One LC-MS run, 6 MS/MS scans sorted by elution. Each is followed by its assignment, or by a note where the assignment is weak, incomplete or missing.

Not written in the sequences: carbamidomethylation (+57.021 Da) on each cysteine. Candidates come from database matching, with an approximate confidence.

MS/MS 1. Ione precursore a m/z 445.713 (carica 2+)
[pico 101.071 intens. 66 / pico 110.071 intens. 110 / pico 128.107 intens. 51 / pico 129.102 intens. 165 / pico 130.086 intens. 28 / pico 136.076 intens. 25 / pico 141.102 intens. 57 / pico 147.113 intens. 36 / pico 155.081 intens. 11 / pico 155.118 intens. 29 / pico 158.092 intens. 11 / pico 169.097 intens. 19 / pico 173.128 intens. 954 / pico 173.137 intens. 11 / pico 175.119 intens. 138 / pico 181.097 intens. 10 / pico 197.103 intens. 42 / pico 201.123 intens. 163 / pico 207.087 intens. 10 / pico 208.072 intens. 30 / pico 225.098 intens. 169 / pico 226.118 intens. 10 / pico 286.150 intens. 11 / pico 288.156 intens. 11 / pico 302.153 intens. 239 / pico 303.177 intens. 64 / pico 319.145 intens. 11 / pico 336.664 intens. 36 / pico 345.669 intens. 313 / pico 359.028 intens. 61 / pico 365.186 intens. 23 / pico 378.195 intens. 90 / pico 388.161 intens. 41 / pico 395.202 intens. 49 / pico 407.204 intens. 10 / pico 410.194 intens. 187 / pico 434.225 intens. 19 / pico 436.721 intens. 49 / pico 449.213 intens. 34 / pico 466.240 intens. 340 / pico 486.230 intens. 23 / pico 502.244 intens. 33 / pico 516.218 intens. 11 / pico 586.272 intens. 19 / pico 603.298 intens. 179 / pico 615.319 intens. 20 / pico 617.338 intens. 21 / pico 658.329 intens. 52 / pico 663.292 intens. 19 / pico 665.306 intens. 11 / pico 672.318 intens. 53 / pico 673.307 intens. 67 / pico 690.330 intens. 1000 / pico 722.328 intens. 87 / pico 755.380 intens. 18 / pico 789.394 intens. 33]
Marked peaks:
ion	m/z
y1 +K	147.113
y3 +M[Oxidation]A	365.186
y4 +H	502.244
y5 +Y	665.306
y6 +G	722.328
y7²⁺ +P	410.194
b2 +AP	169.097
b3 +G	226.118
y1-H2O	129.102
y1-NH3	130.086
y2-NH3	201.123
y6-CH4SO	658.329
y7-CH4SO	755.380
y7-CH4SO²⁺	378.195
a2	141.102
immonium H	110.071
immonium Y	136.076
Assignment: APGYHM[Oxidation]AK
Probability: 0.90
Cleavages seen: 6 of 7

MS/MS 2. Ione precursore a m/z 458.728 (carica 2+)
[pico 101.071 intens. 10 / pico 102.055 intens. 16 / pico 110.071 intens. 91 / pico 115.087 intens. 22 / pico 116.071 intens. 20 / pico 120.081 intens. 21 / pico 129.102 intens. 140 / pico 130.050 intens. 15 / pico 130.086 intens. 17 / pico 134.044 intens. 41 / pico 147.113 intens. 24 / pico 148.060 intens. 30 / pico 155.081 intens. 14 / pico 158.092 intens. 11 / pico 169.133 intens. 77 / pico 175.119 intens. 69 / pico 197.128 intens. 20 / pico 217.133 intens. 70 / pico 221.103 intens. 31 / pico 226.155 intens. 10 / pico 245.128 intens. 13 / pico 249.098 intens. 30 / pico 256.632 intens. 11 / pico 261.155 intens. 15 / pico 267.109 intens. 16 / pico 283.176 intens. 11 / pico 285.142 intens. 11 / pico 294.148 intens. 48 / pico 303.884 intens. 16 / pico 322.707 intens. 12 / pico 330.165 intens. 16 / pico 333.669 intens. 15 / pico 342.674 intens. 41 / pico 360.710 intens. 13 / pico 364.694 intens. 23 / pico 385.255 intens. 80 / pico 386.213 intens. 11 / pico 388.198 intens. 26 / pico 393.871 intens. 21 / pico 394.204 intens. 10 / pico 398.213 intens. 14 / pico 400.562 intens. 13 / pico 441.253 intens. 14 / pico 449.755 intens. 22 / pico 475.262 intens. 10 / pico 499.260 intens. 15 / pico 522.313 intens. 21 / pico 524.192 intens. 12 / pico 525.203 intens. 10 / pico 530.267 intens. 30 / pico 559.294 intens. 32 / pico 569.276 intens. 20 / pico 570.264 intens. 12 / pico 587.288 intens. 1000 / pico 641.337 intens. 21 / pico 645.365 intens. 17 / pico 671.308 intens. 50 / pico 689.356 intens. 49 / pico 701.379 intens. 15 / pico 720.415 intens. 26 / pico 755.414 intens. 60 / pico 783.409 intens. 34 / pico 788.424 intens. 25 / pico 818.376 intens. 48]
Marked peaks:
ion	m/z
y1 +D	134.044
y3 +PV	330.165
b3 +RQT	386.213
b5 +SG	530.267
b6 +G	587.288
b6²⁺	294.148
b7²⁺ +P	342.674
b8 +V	783.409
b5-H2O²⁺	256.632
b6-H2O	569.276
b6-NH3	570.264
b6-H2O²⁺	285.142
b7-H2O²⁺	333.669
a6	559.294
a8	755.414
internal GP	155.081
internal PV-CO	169.133
internal PV	197.128
immonium Q	101.071
Assignment: RQTSGGPVD
Probability: 0.95
Cleavages seen: 5 of 8
Protein's organism: Homo sapiens

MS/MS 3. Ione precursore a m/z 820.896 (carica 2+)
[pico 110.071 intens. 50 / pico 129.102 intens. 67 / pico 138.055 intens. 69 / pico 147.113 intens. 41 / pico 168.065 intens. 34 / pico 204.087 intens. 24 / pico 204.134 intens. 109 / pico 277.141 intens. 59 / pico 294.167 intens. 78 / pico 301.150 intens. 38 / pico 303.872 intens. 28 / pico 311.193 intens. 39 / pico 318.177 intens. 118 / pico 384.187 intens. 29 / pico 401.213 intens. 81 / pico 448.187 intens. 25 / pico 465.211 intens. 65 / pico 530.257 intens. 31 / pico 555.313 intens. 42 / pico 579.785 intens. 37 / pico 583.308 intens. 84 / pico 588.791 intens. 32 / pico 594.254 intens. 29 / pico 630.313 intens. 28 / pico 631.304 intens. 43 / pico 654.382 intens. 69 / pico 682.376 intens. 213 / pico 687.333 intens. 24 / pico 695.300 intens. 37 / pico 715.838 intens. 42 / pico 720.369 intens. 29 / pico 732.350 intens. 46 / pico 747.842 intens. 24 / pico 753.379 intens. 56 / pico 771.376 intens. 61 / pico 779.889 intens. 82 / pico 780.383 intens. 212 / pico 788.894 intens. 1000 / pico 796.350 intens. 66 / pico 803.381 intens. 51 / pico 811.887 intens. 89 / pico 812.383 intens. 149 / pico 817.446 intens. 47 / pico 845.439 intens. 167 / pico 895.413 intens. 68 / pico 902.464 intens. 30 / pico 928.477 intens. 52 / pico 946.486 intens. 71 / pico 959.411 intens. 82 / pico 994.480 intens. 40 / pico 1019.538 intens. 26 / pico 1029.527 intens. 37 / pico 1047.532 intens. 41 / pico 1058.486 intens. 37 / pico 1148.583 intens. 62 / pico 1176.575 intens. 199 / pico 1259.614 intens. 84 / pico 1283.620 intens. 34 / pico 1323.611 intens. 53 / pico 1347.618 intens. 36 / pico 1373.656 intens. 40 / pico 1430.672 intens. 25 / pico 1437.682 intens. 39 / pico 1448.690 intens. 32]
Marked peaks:
ion	m/z
y1 +K	147.113
y2 +G	204.134
y3 +N	318.177
y4 +M[Oxidation]	465.211
y5 +E	594.254
y6 +T	695.300
y7 +T	796.350
y8 +Y	959.411
y9 +V	1058.486
y11 +W[Trp->Kynurenin]V	1347.618
b2 +HR	294.167
b4 +W[Trp->Kynurenin]V	583.308
b5 +V	682.376
b6 +Y	845.439
b7 +T	946.486
b8 +T	1047.532
b9 +E	1176.575
b9²⁺	588.791
b10 +M[Oxidation]	1323.611
b12²⁺ +NG	747.842
y1-H2O	129.102
y3-NH3	301.150
y4-CH4SO	401.213
y4-NH3	448.187
y5-CH4SO	530.257
y6-CH4SO	631.304
y7-CH4SO	732.350
y8-CH4SO	895.413
y9-CH4SO	994.480
y11-CH4SO	1283.620
b2-NH3	277.141
b7-H2O	928.477
b8-H2O	1029.527
b9-H2O²⁺	579.785
b10-CH4SO	1259.614
b11-CH4SO	1373.656
b12-CH4SO	1430.672
a4	555.313
a5	654.382
a6	817.446
a8	1019.538
a9	1148.583
precursor-CH4SO²⁺	788.894
precursor-H2O²⁺	811.887
precursor-NH3²⁺	812.383
immonium H	110.071
Assignment: HRW[Trp->Kynurenin]VVYTTEM[Oxidation]NGK
Probability: 0.90
Cleavages seen: 10 of 12
Protein's organism: Homo sapiens

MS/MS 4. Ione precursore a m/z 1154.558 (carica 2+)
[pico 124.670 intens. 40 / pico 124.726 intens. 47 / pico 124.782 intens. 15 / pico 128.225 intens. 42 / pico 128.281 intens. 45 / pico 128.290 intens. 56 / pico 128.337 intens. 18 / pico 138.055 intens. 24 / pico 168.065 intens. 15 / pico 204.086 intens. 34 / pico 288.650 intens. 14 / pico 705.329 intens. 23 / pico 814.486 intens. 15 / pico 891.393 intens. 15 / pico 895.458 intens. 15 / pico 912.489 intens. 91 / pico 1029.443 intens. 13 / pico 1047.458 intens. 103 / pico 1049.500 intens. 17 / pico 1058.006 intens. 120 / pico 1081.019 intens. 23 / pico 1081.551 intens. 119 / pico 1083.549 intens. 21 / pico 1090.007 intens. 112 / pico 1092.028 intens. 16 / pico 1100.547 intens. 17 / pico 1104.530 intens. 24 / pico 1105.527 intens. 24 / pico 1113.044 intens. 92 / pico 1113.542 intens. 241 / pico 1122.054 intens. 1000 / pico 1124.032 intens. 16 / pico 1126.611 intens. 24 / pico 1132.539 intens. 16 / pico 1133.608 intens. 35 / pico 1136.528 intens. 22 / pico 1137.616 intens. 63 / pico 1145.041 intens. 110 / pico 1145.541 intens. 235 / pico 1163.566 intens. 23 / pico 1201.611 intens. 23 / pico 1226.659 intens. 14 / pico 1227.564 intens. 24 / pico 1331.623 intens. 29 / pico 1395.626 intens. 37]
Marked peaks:
ion	m/z
y6	705.329
y12	1395.626
b7	912.489
b18²⁺	1081.019
y12-CH4SO	1331.623
b7-NH3	895.458
precursor-CH4SO²⁺	1122.054
precursor-H2O²⁺	1145.041
precursor-NH3²⁺	1145.541
Assignment: IIREREDEIATM[Oxidation]ECINNGK as its M+1 isotope
Probability: 0.60

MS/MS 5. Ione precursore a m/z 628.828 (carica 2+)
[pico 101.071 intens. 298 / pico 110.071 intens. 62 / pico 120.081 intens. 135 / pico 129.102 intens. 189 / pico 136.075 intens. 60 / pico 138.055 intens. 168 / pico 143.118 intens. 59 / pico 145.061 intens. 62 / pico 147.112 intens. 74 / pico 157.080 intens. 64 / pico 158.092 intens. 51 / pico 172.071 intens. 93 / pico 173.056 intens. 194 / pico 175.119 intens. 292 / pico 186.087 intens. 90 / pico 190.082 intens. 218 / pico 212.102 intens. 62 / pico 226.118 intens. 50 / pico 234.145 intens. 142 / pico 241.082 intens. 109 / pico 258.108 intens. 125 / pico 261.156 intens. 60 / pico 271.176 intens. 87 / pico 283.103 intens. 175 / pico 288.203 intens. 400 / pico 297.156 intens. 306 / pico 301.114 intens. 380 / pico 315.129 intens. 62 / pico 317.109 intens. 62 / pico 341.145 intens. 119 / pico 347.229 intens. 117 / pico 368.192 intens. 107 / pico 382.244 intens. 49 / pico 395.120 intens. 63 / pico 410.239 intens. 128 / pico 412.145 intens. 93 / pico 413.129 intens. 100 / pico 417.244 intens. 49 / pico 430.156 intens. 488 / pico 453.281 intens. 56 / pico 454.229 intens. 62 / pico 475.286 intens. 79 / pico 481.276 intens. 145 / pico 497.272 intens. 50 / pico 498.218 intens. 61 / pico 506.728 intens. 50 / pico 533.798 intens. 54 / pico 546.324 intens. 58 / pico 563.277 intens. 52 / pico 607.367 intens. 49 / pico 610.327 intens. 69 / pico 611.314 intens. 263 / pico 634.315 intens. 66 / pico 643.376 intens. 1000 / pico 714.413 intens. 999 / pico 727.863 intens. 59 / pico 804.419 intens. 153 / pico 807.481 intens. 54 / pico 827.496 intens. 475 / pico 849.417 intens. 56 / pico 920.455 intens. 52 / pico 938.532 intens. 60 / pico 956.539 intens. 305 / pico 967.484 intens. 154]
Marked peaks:
ion	m/z
y1 +K	147.112
y2 +S	234.145
y3 +I	347.229
y4 +Q	475.286
y5 +A	546.324
y6 +P	643.376
y7 +A	714.413
y8 +I	827.496
y9 +E	956.539
b2 +N[Deamidated]G	173.056
b3 +Q	301.114
b4 +E	430.156
y1-H2O	129.102
y9-H2O	938.532
y10-H2O²⁺	533.798
b3-H2O	283.103
b4-H2O	412.145
b4-NH3	413.129
a2	145.061
internal GQ-CO	158.092
internal GQ	186.087
internal QE	258.108
internal PAQ	297.156
internal GQE	315.129
internal APAQ	368.192
internal PAQI	410.239
internal PAQIS	497.272
immonium Q	101.071
Assignment: N[Deamidated]GQEIAPAQISK
Probability: 0.98
Cleavages seen: 10 of 11
Protein's organism: Homo sapiens

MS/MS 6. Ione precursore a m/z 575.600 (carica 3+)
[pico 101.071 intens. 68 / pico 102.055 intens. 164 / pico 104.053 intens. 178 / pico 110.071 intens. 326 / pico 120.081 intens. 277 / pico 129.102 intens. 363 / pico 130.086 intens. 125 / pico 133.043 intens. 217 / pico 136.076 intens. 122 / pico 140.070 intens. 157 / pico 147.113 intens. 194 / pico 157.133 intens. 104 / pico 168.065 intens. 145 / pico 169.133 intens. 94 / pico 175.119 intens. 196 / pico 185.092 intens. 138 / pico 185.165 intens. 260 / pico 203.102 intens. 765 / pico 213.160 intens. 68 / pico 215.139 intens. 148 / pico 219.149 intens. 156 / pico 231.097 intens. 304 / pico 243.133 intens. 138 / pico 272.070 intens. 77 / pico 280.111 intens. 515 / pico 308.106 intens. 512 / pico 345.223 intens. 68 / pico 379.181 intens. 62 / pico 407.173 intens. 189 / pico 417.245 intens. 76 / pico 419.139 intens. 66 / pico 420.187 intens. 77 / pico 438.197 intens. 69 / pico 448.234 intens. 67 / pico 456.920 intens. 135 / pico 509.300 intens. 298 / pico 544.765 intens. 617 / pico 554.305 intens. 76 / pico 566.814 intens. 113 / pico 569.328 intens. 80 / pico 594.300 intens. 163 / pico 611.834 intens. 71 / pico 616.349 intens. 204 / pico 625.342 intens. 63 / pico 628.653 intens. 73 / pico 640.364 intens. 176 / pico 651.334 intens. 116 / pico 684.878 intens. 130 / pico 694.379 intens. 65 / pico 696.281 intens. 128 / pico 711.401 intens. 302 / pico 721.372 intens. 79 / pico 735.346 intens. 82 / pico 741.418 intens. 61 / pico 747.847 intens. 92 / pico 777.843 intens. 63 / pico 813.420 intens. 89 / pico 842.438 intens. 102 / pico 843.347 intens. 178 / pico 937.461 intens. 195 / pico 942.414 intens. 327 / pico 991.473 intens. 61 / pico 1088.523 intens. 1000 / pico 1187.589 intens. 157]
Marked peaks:
ion	m/z
y1 +K	147.113
y5	651.334
y8 +D[Dehydrated]DK	991.473
y9 +P	1088.523
y9²⁺	544.765
y10 +V	1187.589
y10²⁺	594.300
y12²⁺ +CF	747.847
b2 +TE	231.097
y1-H2O	129.102
y1-NH3	130.086
a2	203.102
internal CFV	407.173
internal PD[Dehydrated]DK	438.197
internal PD[Dehydrated]DKEE	696.281
immonium E	102.055
immonium F	120.081
immonium C(cam)	133.043
Assignment: TECFVPD[Dehydrated]DKEEFVK
Probability: 0.20
Close rivals: TECFVPDD[Dehydrated]KEEFVK [0.20]
These differ only in where the modification sits.

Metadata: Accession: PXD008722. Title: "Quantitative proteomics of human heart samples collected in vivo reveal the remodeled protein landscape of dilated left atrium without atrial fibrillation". The sample was taken from Homo sapiens. Sample details: material: right atrium biopsy; clinical group: mitral valve regurgitation; fraction: 1. The proteins underwent trypsin digestion. Measured on Q Exactive (HCD).